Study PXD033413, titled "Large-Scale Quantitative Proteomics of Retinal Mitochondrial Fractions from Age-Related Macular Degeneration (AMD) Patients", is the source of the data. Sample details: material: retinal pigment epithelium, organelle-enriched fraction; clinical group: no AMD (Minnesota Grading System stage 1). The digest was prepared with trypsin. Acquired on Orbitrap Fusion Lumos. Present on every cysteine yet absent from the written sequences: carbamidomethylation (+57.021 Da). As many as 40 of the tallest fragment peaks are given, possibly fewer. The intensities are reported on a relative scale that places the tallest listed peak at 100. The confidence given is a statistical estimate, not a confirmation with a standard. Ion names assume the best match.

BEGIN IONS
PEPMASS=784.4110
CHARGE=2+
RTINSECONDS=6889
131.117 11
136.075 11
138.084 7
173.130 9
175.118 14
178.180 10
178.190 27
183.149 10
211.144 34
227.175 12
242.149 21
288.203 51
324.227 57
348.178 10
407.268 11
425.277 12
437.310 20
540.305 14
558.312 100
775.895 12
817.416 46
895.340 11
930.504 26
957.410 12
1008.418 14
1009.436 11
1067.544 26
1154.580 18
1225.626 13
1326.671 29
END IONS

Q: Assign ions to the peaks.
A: 175.118 is y1 | 288.203 is y2 | 817.416 is y7 | 930.504 is y8 | 1154.580 is y10 | 1225.626 is y11 | 1326.671 is y12 | 242.149 is b2 | 775.895 is p-NH3++

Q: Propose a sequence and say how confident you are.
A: LQTASHLSQQADLR (confidence 0.99)

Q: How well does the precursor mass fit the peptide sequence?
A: Theory gives m/z 784.4130; the error is then -2.5 ppm.

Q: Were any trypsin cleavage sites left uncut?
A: None.

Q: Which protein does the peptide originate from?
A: Dolichyl-diphosphooligosaccharide--protein glycosyltransferase subunit 2 (RPN2, P04844), residues 165 to 178.

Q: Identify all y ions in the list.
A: y1, y2, y7, y8, y10, y11 and y12.